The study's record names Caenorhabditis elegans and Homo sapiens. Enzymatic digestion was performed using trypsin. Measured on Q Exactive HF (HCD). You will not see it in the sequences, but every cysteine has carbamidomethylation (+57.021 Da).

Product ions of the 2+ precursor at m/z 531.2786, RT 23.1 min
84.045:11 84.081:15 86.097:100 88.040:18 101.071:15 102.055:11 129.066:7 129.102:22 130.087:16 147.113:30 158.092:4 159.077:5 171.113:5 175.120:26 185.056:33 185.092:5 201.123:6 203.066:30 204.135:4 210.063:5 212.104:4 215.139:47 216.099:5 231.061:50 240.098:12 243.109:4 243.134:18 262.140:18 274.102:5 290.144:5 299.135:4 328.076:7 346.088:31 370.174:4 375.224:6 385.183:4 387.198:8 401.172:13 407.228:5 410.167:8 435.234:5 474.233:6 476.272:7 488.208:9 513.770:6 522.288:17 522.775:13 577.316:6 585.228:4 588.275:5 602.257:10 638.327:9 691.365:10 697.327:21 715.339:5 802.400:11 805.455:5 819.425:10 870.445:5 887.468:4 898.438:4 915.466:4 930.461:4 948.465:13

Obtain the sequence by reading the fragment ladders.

Precursor neutral mass is 1060.543 Da (m/z 531.2786, charge state 2+).

y fragments, read from the C-terminus, starting with one water and one proton (19.018):
y1 147.113: +128.095 = K
y2 262.140: +115.027 = D
y3 375.224: +113.084 = L/I
y4 476.272: +101.048 = T
y5 577.316: +101.044 = T
y6 691.365: +114.049 = N
y7 819.425: +128.060 = Q
y8 948.465: +129.040 = E
From the last y ion to the whole peptide (MH+): 113.08 = L/I

The peptide IEQNTTIDK is the match, with a theoretical mass of 1060.540 Da. The masses do not tell L from I, so that choice is not read from the ladders.

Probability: 0.99
Fragment assignments: {"imm. E-H2O": 84.05, "imm. K-NH3": 84.08, "imm. L/I": 86.10, "imm. D": 88.04, "imm. Q": 101.07, "imm. E": 102.06, "y(1)-H2O": 129.10, "y(1)-NH3": 130.09, "y(1)": 147.11, "a(2)": 215.14, "b(2)": 243.13, "y(2)": 262.14, "y(3)": 375.22, "y(4)": 476.27, "y(5)": 577.32, "y(6)": 691.37, "y(7)-NH3": 802.40, "y(7)": 819.43, "y(8)-H2O": 930.46, "y(8)": 948.47}